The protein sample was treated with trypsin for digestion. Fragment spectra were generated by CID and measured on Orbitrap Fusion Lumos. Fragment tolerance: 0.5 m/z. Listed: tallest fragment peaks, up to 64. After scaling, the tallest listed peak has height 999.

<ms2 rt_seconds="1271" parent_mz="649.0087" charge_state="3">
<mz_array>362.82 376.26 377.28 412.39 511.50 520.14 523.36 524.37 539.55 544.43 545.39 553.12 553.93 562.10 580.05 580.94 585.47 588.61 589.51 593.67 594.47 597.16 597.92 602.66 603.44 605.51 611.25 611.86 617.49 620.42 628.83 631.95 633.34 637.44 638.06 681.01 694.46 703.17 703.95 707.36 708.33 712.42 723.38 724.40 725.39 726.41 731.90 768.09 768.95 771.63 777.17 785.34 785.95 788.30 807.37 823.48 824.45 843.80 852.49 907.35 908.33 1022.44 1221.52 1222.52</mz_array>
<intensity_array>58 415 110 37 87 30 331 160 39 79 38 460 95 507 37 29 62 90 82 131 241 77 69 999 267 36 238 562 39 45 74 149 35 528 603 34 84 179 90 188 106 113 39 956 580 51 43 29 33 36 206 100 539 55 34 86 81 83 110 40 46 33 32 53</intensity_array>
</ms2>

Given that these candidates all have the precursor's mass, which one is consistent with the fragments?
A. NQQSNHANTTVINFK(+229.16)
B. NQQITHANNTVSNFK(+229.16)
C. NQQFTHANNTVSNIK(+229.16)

NQQITHANNTVSNFK(+229.16), option B.

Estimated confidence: 99%
Assignments: y4 at 724.40, y4 13C at 725.39, y3 at 637.44, b10++ at 562.10, y1 at 376.26, y2 at 523.36, b11++ or y14+++ at 611.25, y4-NH3 at 707.36, y1 13C at 377.28, y4-NH3 13C at 708.33, b14++ at 785.34, y5 at 823.48, a6 at 694.46, b5 at 585.47, y4++ at 362.82, y3-NH3 at 620.42, y5++ at 412.39, y10++ at 681.01, b11 at 1221.52